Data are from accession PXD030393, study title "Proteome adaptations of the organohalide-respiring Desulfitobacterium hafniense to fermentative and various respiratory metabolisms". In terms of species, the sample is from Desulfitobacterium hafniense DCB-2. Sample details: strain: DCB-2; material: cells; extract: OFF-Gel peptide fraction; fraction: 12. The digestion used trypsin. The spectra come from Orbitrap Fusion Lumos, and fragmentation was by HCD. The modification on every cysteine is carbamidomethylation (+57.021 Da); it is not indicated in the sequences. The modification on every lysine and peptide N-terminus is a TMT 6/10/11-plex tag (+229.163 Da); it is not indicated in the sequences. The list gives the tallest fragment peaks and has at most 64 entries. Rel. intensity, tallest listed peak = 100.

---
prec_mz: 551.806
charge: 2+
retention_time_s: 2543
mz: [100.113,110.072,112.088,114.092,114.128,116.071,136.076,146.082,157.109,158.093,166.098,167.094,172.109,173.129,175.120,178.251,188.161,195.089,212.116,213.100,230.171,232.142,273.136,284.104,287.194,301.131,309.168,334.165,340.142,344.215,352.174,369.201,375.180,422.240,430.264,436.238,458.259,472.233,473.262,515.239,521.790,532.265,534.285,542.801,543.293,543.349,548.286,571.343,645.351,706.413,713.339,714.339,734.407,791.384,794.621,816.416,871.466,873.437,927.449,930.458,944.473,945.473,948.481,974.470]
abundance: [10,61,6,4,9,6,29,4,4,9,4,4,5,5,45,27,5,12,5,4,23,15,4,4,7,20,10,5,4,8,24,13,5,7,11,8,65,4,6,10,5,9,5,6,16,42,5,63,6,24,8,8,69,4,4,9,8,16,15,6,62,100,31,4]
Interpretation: GGNIYHGR (99%)
Elemental formula: C45[13C]4H76N15[15N]O13 | Bonds covered: 7 of 7 | Species: Desulfitobacterium hafniense | Stretches of unproven order: none
Annotation: 175.12 y1 | 232.14 y2 | 369.20 y3 | 532.27 y4 | 645.35 y5 | 816.42 y7 | 287.19 b1 | 344.22 b2 | 458.26 b3 | 571.34 b4 | 734.41 b5 | 871.47 b6 | 436.24 b6++ | 157.11 y1-H2O | 158.09 y1-NH3 | 352.17 y3-NH3 | 515.24 y4-NH3 | 430.26 a3 | 543.35 a4 | 706.41 a5 | 542.80 parent-H2O++ | 543.29 parent-NH3++ | 167.09 internal HG-CO | 195.09 internal HG | 273.14 internal YH-CO | 301.13 internal YH | 110.07 imm H | 112.09 imm R-NH3 | 136.08 imm Y | 230.17 tag ion